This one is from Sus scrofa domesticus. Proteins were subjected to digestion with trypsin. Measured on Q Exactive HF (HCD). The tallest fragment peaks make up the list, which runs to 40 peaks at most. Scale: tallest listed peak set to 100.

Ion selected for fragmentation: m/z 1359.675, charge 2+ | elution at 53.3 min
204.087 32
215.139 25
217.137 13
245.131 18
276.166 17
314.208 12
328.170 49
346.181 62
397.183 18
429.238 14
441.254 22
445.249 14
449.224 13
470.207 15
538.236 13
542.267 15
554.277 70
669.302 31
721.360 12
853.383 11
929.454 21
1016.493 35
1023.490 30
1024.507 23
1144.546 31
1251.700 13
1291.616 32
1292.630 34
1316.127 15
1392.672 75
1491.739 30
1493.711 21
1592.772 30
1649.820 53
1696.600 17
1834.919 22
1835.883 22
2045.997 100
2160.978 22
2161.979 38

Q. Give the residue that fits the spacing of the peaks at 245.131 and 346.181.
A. The step is 101.050; threonine (T) has residue mass 101.048 and matches it.

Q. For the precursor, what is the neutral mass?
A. First m/z − 1.00728, then × 2: 2717.335 Da.

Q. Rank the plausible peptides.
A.
1. IMTLVDPNGQGTVTFQSFIDFMTR - 0.99

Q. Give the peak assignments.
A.
276.166,y2
554.277,y4
669.302,y5
929.454,y7
1016.493,y8
1144.546,y9
1291.616,y10
1392.672,y11
1491.739,y12
1592.772,y13
1649.820,y14
2045.997,y18
1023.490,y18^2
2160.978,y19
245.131,b2
346.181,b3
328.170,b3-H2O
441.254,b4-H2O
217.137,a2
215.139,internal-TL
314.208,internal-TLV
397.183,internal-PNGQ
429.238,internal-TLVD
445.249,internal-MTLV
1292.630,y10 13C
2161.979,y19 13C

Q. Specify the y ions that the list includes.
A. y2, y4, y5, y7, y8, y9, y10, y11, y12, y13, y14, y18 and y19.

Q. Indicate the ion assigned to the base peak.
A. m/z 2045.997, ion y18, the last 18 residues (PNGQGTVTFQSFIDFMTR), charge 1+.

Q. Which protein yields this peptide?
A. F-actin cross-linking protein (ACTN2, F1RHL9), residues 797 to 820.